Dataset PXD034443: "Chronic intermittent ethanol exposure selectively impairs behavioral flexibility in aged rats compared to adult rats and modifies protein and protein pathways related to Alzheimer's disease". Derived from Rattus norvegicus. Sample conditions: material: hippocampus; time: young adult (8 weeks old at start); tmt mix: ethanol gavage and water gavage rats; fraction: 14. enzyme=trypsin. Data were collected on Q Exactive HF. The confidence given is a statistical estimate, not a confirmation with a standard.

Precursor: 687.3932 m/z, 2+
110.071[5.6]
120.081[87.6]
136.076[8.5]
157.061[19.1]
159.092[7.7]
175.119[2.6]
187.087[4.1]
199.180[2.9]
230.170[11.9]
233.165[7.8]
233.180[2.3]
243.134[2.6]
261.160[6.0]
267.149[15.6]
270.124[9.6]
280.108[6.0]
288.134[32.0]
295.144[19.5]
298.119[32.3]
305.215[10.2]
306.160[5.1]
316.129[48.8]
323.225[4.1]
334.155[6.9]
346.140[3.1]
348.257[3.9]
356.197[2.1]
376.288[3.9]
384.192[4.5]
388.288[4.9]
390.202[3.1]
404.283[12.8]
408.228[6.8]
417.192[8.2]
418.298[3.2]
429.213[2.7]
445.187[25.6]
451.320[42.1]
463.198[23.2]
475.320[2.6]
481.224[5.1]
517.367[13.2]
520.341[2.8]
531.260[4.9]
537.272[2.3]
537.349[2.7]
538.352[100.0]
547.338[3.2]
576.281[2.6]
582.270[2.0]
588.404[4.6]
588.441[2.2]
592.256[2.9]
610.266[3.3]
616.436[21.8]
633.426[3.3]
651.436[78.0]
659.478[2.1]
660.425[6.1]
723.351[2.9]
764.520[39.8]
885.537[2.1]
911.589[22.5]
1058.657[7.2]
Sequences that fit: {"EWFFLISK[TMTpro]": "95%"}
Modified residues: a TMTpro tag on K8
Molecular formula: C63[13C]7H101N11[15N]2O15
Explained intensity: 76%
Bond coverage: 6 of 7
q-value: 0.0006
Precursor neutral mass: 1372.772 Da
What each peak is:
110.071[5.6] ?
120.081[87.6] F immonium
136.076[8.5] ?
157.061[19.1] ?
159.092[7.7] W immonium
175.119[2.6] ?
187.087[4.1] ?
199.180[2.9] ?
230.170[11.9] ?
233.165[7.8] FL-CO internal
233.180[2.3] ?
243.134[2.6] ?
261.160[6.0] FL internal
267.149[15.6] FF-CO internal
270.124[9.6] ?
280.108[6.0] ?
288.134[32.0] a2+
295.144[19.5] FF internal
298.119[32.3] b2-H2O+
305.215[10.2] cleaved tag
306.160[5.1] WF-CO internal
316.129[48.8] b2+
323.225[4.1] ?
334.155[6.9] WF internal
346.140[3.1] ?
348.257[3.9] ?
356.197[2.1] ?
376.288[3.9] ?
384.192[4.5] ?
388.288[4.9] ?
390.202[3.1] ?
404.283[12.8] ?
408.228[6.8] FFL internal
417.192[8.2] ?
418.298[3.2] ?
429.213[2.7] ?
445.187[25.6] b3-H2O+
451.320[42.1] y1+
463.198[23.2] b3+
475.320[2.6] ?
481.224[5.1] WFF internal
517.367[13.2] ?
520.341[2.8] y2-H2O+
531.260[4.9] ?
537.272[2.3] ?
537.349[2.7] ?
538.352[100.0] y2+
547.338[3.2] ?
576.281[2.6] ?
582.270[2.0] a4+
588.404[4.6] ?
588.441[2.2] ?
592.256[2.9] b4-H2O+
610.266[3.3] b4+
616.436[21.8] ?
633.426[3.3] y3-H2O+
651.436[78.0] y3+
659.478[2.1] ?
660.425[6.1] ?
723.351[2.9] b5+
764.520[39.8] y4+
885.537[2.1] ?
911.589[22.5] y5+
1058.657[7.2] y6+